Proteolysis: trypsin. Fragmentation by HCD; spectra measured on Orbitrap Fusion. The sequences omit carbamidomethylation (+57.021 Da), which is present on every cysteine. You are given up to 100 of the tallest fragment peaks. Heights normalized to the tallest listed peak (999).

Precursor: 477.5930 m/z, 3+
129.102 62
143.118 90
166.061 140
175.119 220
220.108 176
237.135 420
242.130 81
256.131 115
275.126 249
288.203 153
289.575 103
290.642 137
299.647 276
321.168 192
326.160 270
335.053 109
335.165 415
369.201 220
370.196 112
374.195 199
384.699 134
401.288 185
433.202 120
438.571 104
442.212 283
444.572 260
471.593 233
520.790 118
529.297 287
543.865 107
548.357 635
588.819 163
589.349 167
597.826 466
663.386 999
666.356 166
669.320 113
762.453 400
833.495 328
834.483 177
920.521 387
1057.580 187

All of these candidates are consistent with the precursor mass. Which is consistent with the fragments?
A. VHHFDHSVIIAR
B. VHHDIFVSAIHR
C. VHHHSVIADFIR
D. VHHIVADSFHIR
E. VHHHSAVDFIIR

Answer: E, VHHHSAVDFIIR. Totals of matched b and y ions: 7 for A, 7 for B, 12 for C, 8 for D and 20 for E.

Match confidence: 0.99
Interpreted peaks:
* 175.119 = y1
* 237.135 = b2
* 256.131 = b4^2+
* 275.126 = internal HH
* 288.203 = y2
* 290.642 = b5-H2O^2+
* 299.647 = b5^2+
* 326.160 = b6-H2O^2+
* 335.165 = b6^2+
* 374.195 = b3
* 384.699 = b7^2+
* 401.288 = y3
* 433.202 = b8-H2O^2+
* 442.212 = b8^2+
* 444.572 = y11^3+
* 471.593 = p-H2O^3+
* 529.297 = y9^2+
* 548.357 = y4
* 588.819 = y10-H2O^2+
* 597.826 = y10^2+
* 663.386 = y5
* 666.356 = y11^2+
* 669.320 = b6
* 762.453 = y6
* 833.495 = y7
* 920.521 = y8
* 1057.580 = y9